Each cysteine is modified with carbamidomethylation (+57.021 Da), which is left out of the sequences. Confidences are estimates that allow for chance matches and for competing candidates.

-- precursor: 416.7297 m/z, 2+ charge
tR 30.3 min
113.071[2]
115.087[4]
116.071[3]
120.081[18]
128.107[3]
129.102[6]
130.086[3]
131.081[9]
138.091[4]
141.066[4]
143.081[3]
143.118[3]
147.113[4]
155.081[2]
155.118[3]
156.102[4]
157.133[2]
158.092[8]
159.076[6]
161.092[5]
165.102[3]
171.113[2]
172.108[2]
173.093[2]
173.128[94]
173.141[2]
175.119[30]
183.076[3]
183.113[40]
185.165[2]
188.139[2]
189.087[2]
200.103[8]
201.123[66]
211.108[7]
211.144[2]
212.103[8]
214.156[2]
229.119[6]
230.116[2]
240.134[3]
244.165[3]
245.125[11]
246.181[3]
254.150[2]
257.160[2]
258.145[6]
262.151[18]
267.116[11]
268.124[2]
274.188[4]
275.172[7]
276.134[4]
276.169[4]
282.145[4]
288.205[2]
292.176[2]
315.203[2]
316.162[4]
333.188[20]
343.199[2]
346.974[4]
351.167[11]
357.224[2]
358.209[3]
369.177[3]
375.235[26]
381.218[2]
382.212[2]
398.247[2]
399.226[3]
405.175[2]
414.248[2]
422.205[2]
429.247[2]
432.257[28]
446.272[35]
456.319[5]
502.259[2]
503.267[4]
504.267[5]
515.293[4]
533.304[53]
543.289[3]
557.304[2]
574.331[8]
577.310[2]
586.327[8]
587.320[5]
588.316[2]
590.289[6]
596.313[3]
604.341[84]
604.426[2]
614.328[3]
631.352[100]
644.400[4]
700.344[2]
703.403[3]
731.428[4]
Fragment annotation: 131.081: internal-AS-CO, 141.066: internal-AS-H2O, 143.118: internal-VA-CO, 158.092: y1-NH3, 159.076: internal-AS, 171.113: internal-VA, 175.119: y1, 201.123: a2, 211.108: b2-H2O, 229.119: b2, 240.134: internal-VAS-H2O, 245.125: y2-NH3, 258.145: internal-VAS, 262.151: y2, 282.145: b3-H2O, 343.199: internal-ASAI, 357.224: y3-H2O, 358.209: y3-NH3, 369.177: b4-H2O, 375.235: y3, 429.247: y4-NH3, 446.272: y4, 515.293: y5-H2O, 533.304: y5, 586.327: y6-H2O, 587.320: y6-NH3, 604.341: y6, 703.403: y7
Assignment: EVASAISR
Confidence: 0.99
Could also be: nothing close
Chemical formula: C34H61N11O13 | Mass error: -0.2 ppm | Bonds covered: 7 of 7 | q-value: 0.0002 | Protein's organism: Mycobacterium tuberculosis | Neutral mass: 831.445 Da

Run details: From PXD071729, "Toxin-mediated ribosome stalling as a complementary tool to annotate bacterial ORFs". The specimen is from Mycobacterium tuberculosis H37Rv. The digest was prepared with trypsin. Acquisition instrument: Orbitrap Eclipse.